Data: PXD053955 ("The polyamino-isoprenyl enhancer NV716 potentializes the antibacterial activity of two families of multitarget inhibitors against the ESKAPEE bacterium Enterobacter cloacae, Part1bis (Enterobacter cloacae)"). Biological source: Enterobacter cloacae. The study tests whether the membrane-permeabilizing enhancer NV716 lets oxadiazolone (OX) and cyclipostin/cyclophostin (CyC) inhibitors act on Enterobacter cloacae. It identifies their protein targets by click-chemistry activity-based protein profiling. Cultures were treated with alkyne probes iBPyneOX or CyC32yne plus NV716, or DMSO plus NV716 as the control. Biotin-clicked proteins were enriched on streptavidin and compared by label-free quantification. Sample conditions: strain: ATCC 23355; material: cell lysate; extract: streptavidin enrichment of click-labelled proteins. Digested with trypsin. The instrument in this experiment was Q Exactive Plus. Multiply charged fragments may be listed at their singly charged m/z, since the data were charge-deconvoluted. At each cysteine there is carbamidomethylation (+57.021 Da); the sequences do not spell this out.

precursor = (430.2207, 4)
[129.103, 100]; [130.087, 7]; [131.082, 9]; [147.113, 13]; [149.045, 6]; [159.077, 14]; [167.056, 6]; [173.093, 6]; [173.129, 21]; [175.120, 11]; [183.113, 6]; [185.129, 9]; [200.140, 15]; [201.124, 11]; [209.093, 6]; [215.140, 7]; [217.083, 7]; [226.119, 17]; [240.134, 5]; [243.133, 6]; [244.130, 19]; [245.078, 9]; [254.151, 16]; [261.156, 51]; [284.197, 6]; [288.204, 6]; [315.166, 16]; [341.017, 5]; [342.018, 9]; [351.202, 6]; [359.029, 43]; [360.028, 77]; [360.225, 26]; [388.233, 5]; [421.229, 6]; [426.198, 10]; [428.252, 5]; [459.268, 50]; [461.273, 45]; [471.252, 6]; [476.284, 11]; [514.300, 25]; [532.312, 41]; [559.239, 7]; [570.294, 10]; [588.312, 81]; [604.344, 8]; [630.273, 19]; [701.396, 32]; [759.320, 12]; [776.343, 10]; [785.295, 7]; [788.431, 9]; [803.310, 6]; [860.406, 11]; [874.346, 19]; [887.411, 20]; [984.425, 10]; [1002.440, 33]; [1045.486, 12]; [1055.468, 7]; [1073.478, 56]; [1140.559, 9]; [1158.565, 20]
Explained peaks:
- 147.113: y1
- 261.156: y2
- 131.082: y2^2
- 360.225: y3
- 461.273: y4
- 532.312: y5
- 200.140: b2
- 315.166: b3
- 630.273: b6
- 759.320: b7
- 887.411: b8
- 1002.440: b9
- 1073.478: b10
- 129.103: y1-H2O
- 130.087: y1-NH3
- 244.130: y2-NH3
- 514.300: y5-H2O
- 183.113: b2-NH3
- 426.198: b4-H2O
- 984.425: b9-H2O
- 1055.468: b10-H2O
- 1045.486: a10
- 428.252: int KDAI
Sequence: AKDEADEKDAIATVNK - firm, 99%
Modified residues: none | Monoisotopic mass: 1716.8530 Da | Backbone bonds with an ion: 12 of 15 | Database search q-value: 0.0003 | From protein: 30S ribosomal protein S1 (rpsA, A0A144M1H7) | Residues: 521-536 | Taxon: Enterobacter cloacae | Measured neutral mass: 1716.854 Da | Order not shown by the fragments: A1-K2, E4-D6